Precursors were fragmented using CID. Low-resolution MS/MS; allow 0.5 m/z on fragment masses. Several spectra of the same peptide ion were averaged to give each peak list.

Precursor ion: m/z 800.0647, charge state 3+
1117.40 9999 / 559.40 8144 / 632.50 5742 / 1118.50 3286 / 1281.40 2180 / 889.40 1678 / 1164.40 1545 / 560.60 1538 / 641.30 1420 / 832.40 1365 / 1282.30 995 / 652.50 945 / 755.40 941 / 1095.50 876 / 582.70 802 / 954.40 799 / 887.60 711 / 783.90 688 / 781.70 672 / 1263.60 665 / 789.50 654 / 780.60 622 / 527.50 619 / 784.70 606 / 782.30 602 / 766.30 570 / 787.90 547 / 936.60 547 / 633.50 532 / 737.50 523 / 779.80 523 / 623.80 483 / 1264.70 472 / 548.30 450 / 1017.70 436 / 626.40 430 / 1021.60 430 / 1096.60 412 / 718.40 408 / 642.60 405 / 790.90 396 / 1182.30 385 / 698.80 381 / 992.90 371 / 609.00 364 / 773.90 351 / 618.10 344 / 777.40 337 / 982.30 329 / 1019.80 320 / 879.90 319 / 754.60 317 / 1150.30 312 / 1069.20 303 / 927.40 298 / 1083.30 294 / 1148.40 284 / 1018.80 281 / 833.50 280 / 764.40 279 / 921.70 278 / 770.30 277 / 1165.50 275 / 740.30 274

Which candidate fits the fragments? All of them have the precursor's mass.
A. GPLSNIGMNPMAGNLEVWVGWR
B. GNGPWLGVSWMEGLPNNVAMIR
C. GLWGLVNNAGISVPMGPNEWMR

Select C (GLWGLVNNAGISVPMGPNEWMR). Looking at matched b and y ions, we get 2 for A, 3 for B and 17 for C.

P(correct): 0.99
Ion assignments:
559.40 y9^2
582.70 b12-H2O^2
626.40 b6
632.50 b13-H2O^2
641.30 b13^2
652.50 y11^2
737.50 y13^2
740.30 b7
755.40 b15^2
832.40 y6 or b17^2
889.40 y7
936.60 y17^2
1021.60 y19^2
1095.50 b11
1096.60 b11+i
1117.40 y9
1118.50 y9+i